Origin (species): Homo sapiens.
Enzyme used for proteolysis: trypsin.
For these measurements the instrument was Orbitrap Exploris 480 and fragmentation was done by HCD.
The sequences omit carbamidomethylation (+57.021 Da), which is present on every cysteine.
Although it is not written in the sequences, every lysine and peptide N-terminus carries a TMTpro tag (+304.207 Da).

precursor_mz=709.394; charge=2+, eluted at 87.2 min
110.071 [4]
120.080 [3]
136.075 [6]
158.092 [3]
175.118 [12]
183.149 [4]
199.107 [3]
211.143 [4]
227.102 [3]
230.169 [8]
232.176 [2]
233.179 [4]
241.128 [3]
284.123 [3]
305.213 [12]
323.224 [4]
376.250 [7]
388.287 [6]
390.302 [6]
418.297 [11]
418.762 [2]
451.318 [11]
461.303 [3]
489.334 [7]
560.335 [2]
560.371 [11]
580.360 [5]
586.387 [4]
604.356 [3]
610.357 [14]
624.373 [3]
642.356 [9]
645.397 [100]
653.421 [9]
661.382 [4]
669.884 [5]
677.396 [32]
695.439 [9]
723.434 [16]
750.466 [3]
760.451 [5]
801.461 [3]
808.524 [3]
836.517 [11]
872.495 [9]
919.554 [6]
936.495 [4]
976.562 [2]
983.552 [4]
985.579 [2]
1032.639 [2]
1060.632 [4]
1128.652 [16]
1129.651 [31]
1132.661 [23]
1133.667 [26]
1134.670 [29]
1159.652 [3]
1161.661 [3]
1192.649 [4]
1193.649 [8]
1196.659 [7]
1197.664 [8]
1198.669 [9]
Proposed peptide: LAAYLM[Oxidation]LM[Oxidation]R (prob. 0.90)
Monoisotopic mass: 1416.7794 Da
Matched intensity: 27%
Bond coverage: 7 of 8
From protein: Apolipoprotein B-100 (APOB, P04114)
Observed mass: 1416.773 Da
Fragment annotation:
110.071 [4] (?)
120.080 [3] (?)
136.075 [6] (immonium Y)
158.092 [3] (y1-NH3)
175.118 [12] (y1)
183.149 [4] (?)
199.107 [3] (?)
211.143 [4] (?)
227.102 [3] (?)
230.169 [8] (?)
232.176 [2] (?)
233.179 [4] (?)
241.128 [3] (?)
284.123 [3] (?)
305.213 [12] (tag ion)
323.224 [4] (?)
376.250 [7] (?)
388.287 [6] (?)
390.302 [6] (a1)
418.297 [11] (b1)
418.762 [2] (?)
451.318 [11] (?)
461.303 [3] (?)
489.334 [7] (b2)
560.335 [2] (?)
560.371 [11] (b3)
580.360 [5] (?)
586.387 [4] (?)
604.356 [3] (?)
610.357 [14] (?)
624.373 [3] (?)
642.356 [9] (?)
645.397 [100] (?)
653.421 [9] (?)
661.382 [4] (?)
669.884 [5] (?)
677.396 [32] (parent-CH4SO++)
695.439 [9] (a4)
723.434 [16] (b4)
750.466 [3] (?)
760.451 [5] (?)
801.461 [3] (?)
808.524 [3] (a5)
836.517 [11] (b5)
872.495 [9] (?)
919.554 [6] (b6-CH4SO)
936.495 [4] (y8-CH4SO)
976.562 [2] (?)
983.552 [4] (b6)
985.579 [2] (?)
1032.639 [2] (b7-CH4SO)
1060.632 [4] (?)
1128.652 [16] (?)
1129.651 [31] (?)
1132.661 [23] (?)
1133.667 [26] (?)
1134.670 [29] (?)
1159.652 [3] (?)
1161.661 [3] (?)
1192.649 [4] (?)
1193.649 [8] (?)
1196.659 [7] (?)
1197.664 [8] (?)
1198.669 [9] (?)